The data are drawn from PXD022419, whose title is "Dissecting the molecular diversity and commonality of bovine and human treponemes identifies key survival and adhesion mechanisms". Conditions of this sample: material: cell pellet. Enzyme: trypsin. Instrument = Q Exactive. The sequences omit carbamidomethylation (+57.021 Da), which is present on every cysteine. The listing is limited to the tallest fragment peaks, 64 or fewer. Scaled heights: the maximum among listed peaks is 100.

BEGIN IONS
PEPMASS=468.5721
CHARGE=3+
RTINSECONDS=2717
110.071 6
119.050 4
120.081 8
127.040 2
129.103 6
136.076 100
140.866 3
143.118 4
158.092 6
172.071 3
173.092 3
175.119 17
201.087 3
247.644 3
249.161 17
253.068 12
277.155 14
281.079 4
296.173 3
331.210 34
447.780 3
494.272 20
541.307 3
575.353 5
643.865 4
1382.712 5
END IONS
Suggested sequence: LYVAEGNYYGVR
Estimated probability: 0.45
Alternatives: IYVAEGNYYGVR 0.45
Measured neutral mass: 1402.694 Da
Assigned peaks under the best match: 136.076 = Y immonium, 158.092 = y1-NH3, 172.071 = internal GN, 173.092 = internal AE-CO, 175.119 = y1, 201.087 = internal AE, 249.161 = a2, 277.155 = b2, 331.210 = y3, 494.272 = y4